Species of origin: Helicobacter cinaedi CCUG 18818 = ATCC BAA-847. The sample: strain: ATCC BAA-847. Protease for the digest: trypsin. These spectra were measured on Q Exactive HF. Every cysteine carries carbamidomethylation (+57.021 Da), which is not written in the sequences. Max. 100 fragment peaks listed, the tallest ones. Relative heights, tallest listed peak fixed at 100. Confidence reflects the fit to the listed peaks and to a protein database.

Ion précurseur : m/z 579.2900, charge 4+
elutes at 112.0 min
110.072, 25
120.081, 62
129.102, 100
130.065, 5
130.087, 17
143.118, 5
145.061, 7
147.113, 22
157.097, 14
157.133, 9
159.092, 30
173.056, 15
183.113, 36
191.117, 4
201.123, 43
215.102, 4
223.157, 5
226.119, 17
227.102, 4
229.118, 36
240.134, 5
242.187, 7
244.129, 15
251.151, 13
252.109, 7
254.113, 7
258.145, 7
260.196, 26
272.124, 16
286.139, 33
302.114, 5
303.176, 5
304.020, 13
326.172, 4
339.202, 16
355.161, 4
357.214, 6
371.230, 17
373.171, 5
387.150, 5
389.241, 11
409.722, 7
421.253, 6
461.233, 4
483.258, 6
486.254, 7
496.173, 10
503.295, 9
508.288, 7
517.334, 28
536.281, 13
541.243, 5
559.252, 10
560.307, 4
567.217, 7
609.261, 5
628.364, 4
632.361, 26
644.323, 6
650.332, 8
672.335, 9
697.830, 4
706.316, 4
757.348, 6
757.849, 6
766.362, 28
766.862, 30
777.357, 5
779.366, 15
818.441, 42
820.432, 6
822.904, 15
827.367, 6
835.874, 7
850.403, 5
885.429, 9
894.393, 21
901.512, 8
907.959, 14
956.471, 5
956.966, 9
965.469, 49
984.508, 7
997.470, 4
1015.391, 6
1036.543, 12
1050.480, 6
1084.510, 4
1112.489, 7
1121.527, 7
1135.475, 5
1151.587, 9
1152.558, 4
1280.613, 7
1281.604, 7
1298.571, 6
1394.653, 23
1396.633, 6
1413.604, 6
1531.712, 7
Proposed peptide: LDGVDGLLHNEDAFWDKELK
How sure: very high
Chemical formula: C104H156N26O34
Matched intensity: 69%
Bonds covered: 16 of 19
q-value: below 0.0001
Source protein: Ribosomal protein S1 (rpsA, A0AAI8MLW1)
Order taken from the database: L1-D2, G6-L7, E11-D12
Fragment ions: 147.11 y1 +K | 260.20 y2 +L | 389.24 y3 +E | 517.33 y4 +K | 632.36 y5 +D | 818.44 y6 +W | 409.72 y6++ | 483.26 y7++ +F | 1036.54 y8 +A | 1280.61 y10 +ED | 1394.65 y11 +N | 697.83 y11++ | 1531.71 y12 +H | 766.36 y12++ | 822.90 y13++ +L | 907.96 y15++ +GL | 965.47 y16++ +D | 229.12 b2 +LD | 286.14 b3 +G | 1084.51 b19++ | 129.10 y1-H2O | 130.09 y1-NH3 | 242.19 y2-H2O | 371.23 y3-H2O | 757.85 y12-NH3++ | 956.47 y16-H2O++ | 201.12 a2 | 258.15 a3 | 145.06 internal DG-CO | 157.10 internal GV | 173.06 internal DG | 215.10 internal VD | 223.16 internal LH-CO | 244.13 internal DK | 251.15 internal LH | 252.11 internal HN | 272.12 internal DGV | 302.11 internal WD | 355.16 internal DKE-H2O | 373.17 internal DKE | 387.15 internal DGVD | 421.25 internal GLLH | 486.25 internal DKEL | 559.25 internal WDKE | 110.07 immonium H | 120.08 immonium F | 159.09 immonium W | 766.86 y12++ M+1 | 956.97 y16-H2O++ M+1